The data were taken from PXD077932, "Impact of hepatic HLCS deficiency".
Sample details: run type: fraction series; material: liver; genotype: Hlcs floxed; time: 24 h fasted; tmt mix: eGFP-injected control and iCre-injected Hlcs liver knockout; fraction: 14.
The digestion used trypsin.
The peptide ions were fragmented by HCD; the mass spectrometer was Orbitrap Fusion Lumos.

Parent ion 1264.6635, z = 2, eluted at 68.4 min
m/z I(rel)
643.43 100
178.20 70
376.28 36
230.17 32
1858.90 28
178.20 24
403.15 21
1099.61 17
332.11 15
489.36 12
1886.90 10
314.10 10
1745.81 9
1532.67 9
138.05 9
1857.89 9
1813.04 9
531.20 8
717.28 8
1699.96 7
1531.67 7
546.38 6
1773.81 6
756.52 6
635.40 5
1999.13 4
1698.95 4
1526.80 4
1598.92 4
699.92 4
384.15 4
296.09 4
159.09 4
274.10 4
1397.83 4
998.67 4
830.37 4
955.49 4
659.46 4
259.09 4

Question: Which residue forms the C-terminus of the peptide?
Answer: Lysine (K)

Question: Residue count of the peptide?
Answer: Length: 20 residues.

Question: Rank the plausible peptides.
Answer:
* (+42.01)-SSDAQWLTAEERDQLIPGLK(+229.16) (confidence 99%)

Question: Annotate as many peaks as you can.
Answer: immonium W at 159.09, cleaved tag at 230.17, internal EE at 259.09, internal SDA at 274.10, b3-H2O at 314.10, b3 at 332.11, y1 at 376.28, b4 at 403.15, y2 at 489.36, b5 at 531.20, y3 at 546.38, y4 at 643.43, b6 at 717.28, y5 at 756.52, b7 at 830.37, y10 at 1397.83, b13 at 1531.67, b13 isotope at 1532.67, y13 at 1698.95, y13 isotope at 1699.96

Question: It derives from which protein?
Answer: Pterin-4-alpha-carbinolamine dehydratase 2 (Pcbd2, Q9CZL5), residues 35 to 54.

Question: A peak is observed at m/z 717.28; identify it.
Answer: Peak at m/z 717.28, assigned b6: the first 6 residues (SSDAQW), charge 1+.